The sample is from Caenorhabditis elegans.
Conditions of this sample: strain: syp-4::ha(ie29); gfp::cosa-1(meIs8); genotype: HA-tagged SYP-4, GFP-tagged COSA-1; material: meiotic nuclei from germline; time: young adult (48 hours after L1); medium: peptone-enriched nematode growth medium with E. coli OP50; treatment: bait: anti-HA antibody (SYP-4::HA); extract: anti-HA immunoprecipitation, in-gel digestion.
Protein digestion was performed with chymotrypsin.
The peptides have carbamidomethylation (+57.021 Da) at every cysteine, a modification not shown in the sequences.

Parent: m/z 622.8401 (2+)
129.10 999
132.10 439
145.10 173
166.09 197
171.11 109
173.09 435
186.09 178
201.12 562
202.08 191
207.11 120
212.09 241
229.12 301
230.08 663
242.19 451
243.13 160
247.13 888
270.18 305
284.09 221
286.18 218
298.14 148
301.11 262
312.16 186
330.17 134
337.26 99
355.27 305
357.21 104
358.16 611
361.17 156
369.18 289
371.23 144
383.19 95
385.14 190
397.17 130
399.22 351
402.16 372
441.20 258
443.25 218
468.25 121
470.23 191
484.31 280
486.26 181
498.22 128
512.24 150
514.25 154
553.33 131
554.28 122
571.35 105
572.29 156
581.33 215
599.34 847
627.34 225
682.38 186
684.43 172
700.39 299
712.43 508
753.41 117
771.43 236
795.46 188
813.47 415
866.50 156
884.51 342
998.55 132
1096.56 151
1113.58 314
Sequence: IKIEDITANDL, 0.99
PTMs: none | Chemical formula: C54H93N13O20 | Monoisotopic mass: 1243.6660 Da | Intensity explained: 50% | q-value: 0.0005 | Residues the ladder does not order: I1-K2
Explained peaks: 247.13 is y2, 599.34 is b5, 358.16 is int IED, 712.43 is b6, 242.19 is b2, 132.10 is y1, 813.47 is b7, 402.16 is int TAND, 884.51 is b8, 1113.58 is b10, 355.27 is b3, 229.12 is y2-H2O, 484.31 is b4, 301.11 is int AND, 286.18 is int ITA, 581.33 is b5-H2O, 795.46 is b7-H2O, 312.16 is int DIT-H2O, 486.26 is int KIED, 684.43 is a6, 361.17 is y3, 866.50 is b8-H2O, 1096.56 is b10-NH3, 371.23 is int KIE, 330.17 is int DIT, 998.55 is b9, 571.35 is a5, 337.26 is b3-H2O